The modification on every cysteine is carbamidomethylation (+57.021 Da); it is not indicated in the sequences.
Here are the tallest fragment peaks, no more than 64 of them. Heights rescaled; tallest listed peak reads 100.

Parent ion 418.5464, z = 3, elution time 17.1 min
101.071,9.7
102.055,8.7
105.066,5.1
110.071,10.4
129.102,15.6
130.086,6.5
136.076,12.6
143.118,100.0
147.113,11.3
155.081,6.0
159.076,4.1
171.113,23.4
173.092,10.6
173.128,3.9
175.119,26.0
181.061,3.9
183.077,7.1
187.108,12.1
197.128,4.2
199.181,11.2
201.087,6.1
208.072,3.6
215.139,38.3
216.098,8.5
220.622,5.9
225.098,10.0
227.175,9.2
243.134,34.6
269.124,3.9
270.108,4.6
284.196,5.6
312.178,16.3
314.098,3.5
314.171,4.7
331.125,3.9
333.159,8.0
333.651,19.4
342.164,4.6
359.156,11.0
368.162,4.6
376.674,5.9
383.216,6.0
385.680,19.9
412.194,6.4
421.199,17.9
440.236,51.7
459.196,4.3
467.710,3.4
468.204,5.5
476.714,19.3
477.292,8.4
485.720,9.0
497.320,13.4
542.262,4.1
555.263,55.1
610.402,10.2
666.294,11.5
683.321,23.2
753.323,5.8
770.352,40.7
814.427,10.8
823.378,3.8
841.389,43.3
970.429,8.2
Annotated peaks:
175.12: y1 +R
312.18: y2 +H
383.22: y3 +A
440.24: y4 +G
220.62: y4 2+
555.26: y5 +D
683.32: y6 +Q
342.16: y6 2+
770.35: y7 +S
385.68: y7 2+
841.39: y8 +A
421.20: y8 2+
970.43: y9 +E
485.72: y9 2+
542.26: y10 2+ +L
171.11: b2 +GL
284.20: b3 +L
666.29: y6-NH3
333.16: y6-H2O 2+
333.65: y6-NH3 2+
753.32: y7-NH3
376.67: y7-H2O 2+
823.38: y8-H2O
412.19: y8-H2O 2+
476.71: y9-H2O 2+
143.12: a2
159.08: internal-AS
173.09: internal-EA-CO
183.08: internal-EA-H2O
199.18: internal-LL-CO
201.09: internal-EA
215.14: internal-LE-CO
216.10: internal-SQ
227.18: internal-LL
243.13: internal-LE
314.17: internal-LEA
331.13: internal-SQD
101.07: immonium Q
102.06: immonium E
110.07: immonium H
Top hit: GLLEASQDGAHR
Confidence: high
Lower-ranked matches: none in contention
Mods: none
Calculated mass: 1252.6160 Da
Precursor error: +1.1 ppm
Intensity explained: 80%
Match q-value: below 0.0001
From protein: Protein-cysteine N-palmitoyltransferase HHAT-like protein (HHATL, Q9HCP6)
Protein positions: 29-40
Organism: Homo sapiens
Stretches of unproven order: G1-L2

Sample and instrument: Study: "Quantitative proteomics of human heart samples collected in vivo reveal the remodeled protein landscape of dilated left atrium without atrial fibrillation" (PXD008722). The sample material stems from Homo sapiens. Sample details: material: right atrium biopsy; clinical group: mitral valve regurgitation; fraction: 6. The protein sample was treated with trypsin for digestion. Fragmentation by HCD; spectra measured on Q Exactive.